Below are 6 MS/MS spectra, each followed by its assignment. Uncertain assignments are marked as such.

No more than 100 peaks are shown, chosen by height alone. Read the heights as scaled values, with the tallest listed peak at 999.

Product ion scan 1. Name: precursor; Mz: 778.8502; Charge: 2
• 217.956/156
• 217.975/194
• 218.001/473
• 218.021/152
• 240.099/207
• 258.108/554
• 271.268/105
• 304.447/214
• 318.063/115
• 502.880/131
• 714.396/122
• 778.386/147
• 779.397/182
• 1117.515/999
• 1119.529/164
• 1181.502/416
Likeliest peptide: FINMNGLM(ox)EDPMK isolated at M+1
Match probability: 15%
Lower-ranked matches: FINMNGLMEDPM(ox)K isolated at M+1 (confidence 10%); FINM(ox)NGLMEDPMK isolated at M+1 (confidence 10%)
These differ only in where the modification sits.
Neutral mass: 1555.686 Da (M+1 peak)
Peak identities, taking the likeliest candidate: 1181.502 -> b10

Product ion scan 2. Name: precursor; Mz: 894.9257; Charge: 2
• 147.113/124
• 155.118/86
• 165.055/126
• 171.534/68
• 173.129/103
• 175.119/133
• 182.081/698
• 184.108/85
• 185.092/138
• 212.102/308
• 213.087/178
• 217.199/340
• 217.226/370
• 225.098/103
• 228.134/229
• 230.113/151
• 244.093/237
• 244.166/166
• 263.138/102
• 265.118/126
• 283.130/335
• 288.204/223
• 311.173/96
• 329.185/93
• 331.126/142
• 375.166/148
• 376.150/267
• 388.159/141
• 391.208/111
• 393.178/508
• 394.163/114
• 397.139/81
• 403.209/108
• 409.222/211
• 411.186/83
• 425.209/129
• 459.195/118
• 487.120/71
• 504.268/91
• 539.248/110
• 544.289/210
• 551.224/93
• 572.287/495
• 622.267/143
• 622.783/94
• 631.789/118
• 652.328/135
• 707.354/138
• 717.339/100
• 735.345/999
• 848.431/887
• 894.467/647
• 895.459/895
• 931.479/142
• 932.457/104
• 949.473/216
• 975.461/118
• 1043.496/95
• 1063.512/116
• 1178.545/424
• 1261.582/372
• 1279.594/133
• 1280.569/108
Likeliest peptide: IASHYYITNDTVQTY
Match probability: 99%
PTMs: none
Molecular formula: C81H117N19O27
Calculated mass: 1787.8366 Da
Organism: Homo sapiens
Neutral mass: 1787.837 Da
Termini: one end was not made by the enzyme
Peak identities: 182.081 -> y1 | 212.102 -> internal QT-H2O | 225.098 -> internal SH | 228.134 -> internal VQ | 230.113 -> internal QT | 244.166 -> a3 | 265.118 -> y2-H2O | 283.130 -> y2 | 331.126 -> internal TND | 388.159 -> internal SHY | 391.208 -> b4-H2O | 393.178 -> y3-H2O | 394.163 -> y3-NH3 | 409.222 -> b4 | 411.186 -> y3 | 459.195 -> internal ASHY | 544.289 -> a5 | 551.224 -> internal SHYY | 572.287 -> b5 | 631.789 -> b11-NH3^2 | 707.354 -> a6 | 717.339 -> b6-H2O | 735.345 -> b6 | 848.431 -> b7 | 931.479 -> b8-H2O | 949.473 -> b8 | 1063.512 -> b9 | 1178.545 -> b10 | 1261.582 -> b11-H2O | 1279.594 -> b11

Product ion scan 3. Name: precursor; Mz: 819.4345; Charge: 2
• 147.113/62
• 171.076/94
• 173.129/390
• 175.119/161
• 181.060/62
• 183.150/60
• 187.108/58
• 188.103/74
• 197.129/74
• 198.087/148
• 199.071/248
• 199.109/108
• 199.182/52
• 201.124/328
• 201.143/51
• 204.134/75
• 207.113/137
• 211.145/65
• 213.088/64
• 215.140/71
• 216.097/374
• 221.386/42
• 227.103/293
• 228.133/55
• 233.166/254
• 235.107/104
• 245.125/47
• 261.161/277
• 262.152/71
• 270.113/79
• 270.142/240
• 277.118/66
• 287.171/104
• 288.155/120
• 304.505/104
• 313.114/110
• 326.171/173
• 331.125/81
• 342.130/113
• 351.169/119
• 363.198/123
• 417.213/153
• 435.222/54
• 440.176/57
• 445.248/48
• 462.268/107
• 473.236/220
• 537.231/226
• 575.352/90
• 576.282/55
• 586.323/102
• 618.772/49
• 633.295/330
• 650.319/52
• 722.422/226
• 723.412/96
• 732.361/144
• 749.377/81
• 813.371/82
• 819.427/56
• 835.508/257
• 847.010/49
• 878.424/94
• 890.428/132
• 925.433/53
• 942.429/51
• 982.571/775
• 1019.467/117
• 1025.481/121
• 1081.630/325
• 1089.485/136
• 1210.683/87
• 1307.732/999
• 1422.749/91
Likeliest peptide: NTDPEVFIFLVSTR
Match probability: 90%
PTMs: none
Molecular formula: C75H116N18O23
Calculated mass: 1636.8461 Da
Organism: Homo sapiens
Neutral mass: 1636.854 Da
Termini: one end was not made by the enzyme
Peak identities: 175.119 -> y1 | 187.108 -> internal VS | 188.103 -> a2 | 198.087 -> b2-H2O | 199.071 -> b2-NH3 | 199.109 -> internal PE-CO | 213.088 -> internal DP | 216.097 -> b2 | 227.103 -> internal PE | 233.166 -> internal FI-CO | 261.161 -> internal FI | 270.142 -> internal VST-H2O | 288.155 -> internal VST | 313.114 -> b3-H2O | 326.171 -> internal PEV | 331.125 -> b3 | 342.130 -> internal DPE | 363.198 -> y3 | 462.268 -> y4 | 473.236 -> internal PEVF | 575.352 -> y5 | 586.323 -> internal PEVFI | 722.422 -> y6 | 819.427 -> parent^2 | 835.508 -> y7 | 982.571 -> y8 | 1081.630 -> y9 | 1210.683 -> y10 | 1307.732 -> y11 | 1422.749 -> y12

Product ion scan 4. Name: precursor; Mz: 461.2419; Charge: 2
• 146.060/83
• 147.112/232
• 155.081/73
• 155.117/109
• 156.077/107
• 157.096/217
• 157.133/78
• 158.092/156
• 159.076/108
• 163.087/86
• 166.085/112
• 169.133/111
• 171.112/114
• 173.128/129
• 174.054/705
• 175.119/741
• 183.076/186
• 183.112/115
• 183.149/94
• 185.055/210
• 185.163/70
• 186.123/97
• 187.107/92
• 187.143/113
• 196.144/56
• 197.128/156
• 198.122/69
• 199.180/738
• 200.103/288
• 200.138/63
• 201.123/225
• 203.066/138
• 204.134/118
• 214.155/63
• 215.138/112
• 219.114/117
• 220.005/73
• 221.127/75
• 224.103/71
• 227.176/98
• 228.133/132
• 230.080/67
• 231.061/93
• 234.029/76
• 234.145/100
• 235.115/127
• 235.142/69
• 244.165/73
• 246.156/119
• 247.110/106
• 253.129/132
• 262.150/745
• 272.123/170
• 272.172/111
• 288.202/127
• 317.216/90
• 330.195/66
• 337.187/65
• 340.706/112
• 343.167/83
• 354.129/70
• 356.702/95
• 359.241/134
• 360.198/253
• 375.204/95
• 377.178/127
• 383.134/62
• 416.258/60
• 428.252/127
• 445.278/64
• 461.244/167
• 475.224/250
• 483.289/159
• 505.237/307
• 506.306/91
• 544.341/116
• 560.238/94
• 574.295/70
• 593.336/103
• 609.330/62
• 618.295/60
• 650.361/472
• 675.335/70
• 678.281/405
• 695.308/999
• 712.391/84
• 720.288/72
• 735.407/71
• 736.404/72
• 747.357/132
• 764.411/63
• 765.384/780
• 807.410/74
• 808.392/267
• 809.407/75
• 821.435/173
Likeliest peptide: LLW(kyn)QDSR
Match probability: 90%
PTMs: oxidation to kynurenine on W3
Molecular formula: C40H64N12O13
Calculated mass: 920.4716 Da
Organism: Homo sapiens
Neutral mass: 920.469 Da
Peak identities: 158.092 -> y1-NH3 | 175.119 -> y1 | 199.180 -> a2 | 227.176 -> b2 | 262.150 -> y2 | 377.178 -> y3 | 461.244 -> parent^2 | 505.237 -> y4 | 678.281 -> y5-NH3 | 695.308 -> y5 | 747.357 -> b6 | 808.392 -> y6
Looks chimeric with: GVDGSFLAR, 2+, precursor 461.24. Ions: 157.096 -> b2 | 246.156 -> y2 | 272.123 -> b3 | 359.241 -> y3 | 506.306 -> y4 | 593.336 -> y5 | 650.361 -> y6 | 765.384 -> y7

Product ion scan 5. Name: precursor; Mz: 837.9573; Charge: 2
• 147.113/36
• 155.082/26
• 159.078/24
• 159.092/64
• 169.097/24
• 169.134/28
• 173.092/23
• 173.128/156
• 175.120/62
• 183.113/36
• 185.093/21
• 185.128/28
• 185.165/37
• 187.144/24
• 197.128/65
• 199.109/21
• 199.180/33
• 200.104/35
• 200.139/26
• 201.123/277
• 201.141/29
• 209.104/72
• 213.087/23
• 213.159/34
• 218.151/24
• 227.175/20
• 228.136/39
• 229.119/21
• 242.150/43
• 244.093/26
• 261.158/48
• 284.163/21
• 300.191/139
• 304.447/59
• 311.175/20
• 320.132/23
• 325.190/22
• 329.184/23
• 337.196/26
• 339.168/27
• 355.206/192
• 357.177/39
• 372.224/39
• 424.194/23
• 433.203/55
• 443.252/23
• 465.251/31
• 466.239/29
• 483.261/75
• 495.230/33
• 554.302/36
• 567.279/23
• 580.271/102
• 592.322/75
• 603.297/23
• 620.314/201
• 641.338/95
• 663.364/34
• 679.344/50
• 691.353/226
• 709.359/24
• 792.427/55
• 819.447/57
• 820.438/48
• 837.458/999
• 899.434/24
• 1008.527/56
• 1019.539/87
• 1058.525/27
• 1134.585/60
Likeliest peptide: SIVIQDGGLLVFGDNK
Match probability: 99%
PTMs: none
Molecular formula: C75H123N19O24
Calculated mass: 1673.8988 Da
Organism: Homo sapiens
Neutral mass: 1673.900 Da
Termini: one end was not made by the enzyme
Peak identities: 147.113 -> y1 | 173.128 -> a2 | 183.113 -> b2-H2O | 201.123 -> b2 | 228.136 -> internal GGL | 261.158 -> y2 | 300.191 -> b3 | 357.177 -> internal IQD | 433.203 -> y4 | 580.271 -> y5 | 679.344 -> y6 | 792.427 -> y7 | 1019.539 -> y10 | 1134.585 -> y11

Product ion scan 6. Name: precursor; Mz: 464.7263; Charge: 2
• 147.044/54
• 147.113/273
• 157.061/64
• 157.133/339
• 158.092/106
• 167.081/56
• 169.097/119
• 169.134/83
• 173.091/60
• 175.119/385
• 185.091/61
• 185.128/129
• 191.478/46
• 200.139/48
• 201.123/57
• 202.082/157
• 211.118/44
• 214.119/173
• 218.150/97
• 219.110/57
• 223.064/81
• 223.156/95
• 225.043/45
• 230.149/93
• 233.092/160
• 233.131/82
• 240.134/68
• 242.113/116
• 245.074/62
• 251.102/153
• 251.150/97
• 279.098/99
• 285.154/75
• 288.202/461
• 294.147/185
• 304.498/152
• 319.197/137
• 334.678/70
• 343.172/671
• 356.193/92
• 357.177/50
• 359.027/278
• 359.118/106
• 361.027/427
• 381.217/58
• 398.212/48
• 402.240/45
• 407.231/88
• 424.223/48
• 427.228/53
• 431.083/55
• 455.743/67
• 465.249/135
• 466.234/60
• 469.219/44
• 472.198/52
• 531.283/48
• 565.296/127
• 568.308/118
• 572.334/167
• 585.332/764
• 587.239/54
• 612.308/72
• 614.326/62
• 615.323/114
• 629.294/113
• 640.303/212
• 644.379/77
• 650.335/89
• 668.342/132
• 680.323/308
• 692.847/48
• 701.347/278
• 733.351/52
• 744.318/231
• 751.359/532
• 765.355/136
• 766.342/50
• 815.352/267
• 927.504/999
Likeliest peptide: IADYM(ox)TAK
Match probability: 90%
PTMs: oxidation on M5
Molecular formula: C40H65N9O14S
Calculated mass: 927.4372 Da
Organism: Homo sapiens
Neutral mass: 927.438 Da
Termini: one end was not made by the enzyme
Peak identities: 147.113 -> y1 | 157.133 -> a2 | 185.128 -> b2 | 200.139 -> y2-H2O | 201.123 -> y2-NH3 | 218.150 -> y2 | 319.197 -> y3 | 565.296 -> y5-CH4SO | 629.294 -> y5 | 680.323 -> y6-CH4SO | 744.318 -> y6 | 751.359 -> y7-CH4SO | 815.352 -> y7

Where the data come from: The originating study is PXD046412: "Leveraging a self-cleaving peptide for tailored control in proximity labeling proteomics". Taxonomy: Homo sapiens. Proteins were cut into peptides with trypsin. The mass spectrometer was Q Exactive HF. The peak lists were processed by MaxQuant, which moves fragments of known charge to their 1+ m/z.